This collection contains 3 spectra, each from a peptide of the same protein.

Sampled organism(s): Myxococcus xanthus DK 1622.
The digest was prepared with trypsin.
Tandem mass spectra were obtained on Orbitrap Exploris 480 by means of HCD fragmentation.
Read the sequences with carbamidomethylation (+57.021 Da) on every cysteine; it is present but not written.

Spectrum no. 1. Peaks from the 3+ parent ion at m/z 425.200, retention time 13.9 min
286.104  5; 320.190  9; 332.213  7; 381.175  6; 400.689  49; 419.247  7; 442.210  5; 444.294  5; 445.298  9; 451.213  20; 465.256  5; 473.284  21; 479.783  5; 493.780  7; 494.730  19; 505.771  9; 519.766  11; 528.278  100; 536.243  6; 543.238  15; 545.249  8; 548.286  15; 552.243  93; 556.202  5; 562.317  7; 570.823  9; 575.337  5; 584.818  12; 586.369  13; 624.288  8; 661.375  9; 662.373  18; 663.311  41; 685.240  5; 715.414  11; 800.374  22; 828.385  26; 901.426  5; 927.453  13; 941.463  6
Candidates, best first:
  GIDSTHDEMLR (confidence 99%)
Peak labels: 419.247 [y3], 548.286 [y4], 663.311 [y5], 800.374 [y6], 400.689 [y6++], 901.426 [y7], 451.213 [y7++], 494.730 [y8++], 552.243 [y9++], 442.210 [y7-H2O++], 543.238 [y9-H2O++]

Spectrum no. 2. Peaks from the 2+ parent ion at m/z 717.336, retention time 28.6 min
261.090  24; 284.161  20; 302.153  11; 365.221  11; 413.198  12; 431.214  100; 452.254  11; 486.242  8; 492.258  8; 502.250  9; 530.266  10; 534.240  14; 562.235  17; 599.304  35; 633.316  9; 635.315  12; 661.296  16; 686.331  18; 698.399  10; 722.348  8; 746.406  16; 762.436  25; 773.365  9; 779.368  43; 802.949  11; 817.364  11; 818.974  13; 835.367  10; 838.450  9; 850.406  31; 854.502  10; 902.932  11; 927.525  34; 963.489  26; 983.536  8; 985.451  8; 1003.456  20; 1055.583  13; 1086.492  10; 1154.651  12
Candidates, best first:
  MEMGLVSSPAPVSE (confidence 99%)
Peak labels: 431.214 [y4], 502.250 [y5], 599.304 [y6], 686.331 [y7], 773.365 [y8], 261.090 [b2], 562.235 [b5], 661.296 [b6], 835.367 [b8], 1003.456 [b10], 413.198 [y4-H2O], 817.364 [b8-H2O], 985.451 [b10-H2O], 534.240 [a5], 284.161 [int PVS], 302.153 [int MGL]

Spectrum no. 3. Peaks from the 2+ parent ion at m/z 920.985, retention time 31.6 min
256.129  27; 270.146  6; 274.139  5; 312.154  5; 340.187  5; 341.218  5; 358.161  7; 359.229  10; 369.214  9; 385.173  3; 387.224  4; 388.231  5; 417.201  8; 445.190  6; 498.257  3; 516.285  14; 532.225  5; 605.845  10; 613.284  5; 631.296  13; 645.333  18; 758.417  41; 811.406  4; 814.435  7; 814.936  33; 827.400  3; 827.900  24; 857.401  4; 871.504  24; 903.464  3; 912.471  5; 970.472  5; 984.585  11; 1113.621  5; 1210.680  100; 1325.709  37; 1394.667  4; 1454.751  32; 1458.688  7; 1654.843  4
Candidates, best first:
  VSSIEDPELILEQNVR (confidence 99%)
Peak labels: 388.231 [y3], 516.285 [y4], 645.333 [y5], 758.417 [y6], 871.504 [y7], 984.585 [y8], 1113.621 [y9], 1210.680 [y10], 605.845 [y10++], 1454.751 [y12], 274.139 [b3], 387.224 [b4], 631.296 [b6], 857.401 [b8], 970.472 [b9], 256.129 [b3-H2O], 369.214 [b4-H2O], 498.257 [b5-H2O], 613.284 [b6-H2O], 359.229 [a4], 912.471 [parent-NH3++], 340.187 [int PEL], 358.161 [int IED], 417.201 [int SSIE], 445.190 [int SIED]

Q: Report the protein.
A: PspA/IM30 family protein (MXAN_5703, Q1D0I2).

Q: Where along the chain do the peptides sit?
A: VSSIEDPELILEQNVR (17-32), GIDSTHDEMLR (161-171), MEMGLVSSPAPVSE (216-229).

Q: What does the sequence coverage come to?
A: That is 41 of 245 residues, so 17%.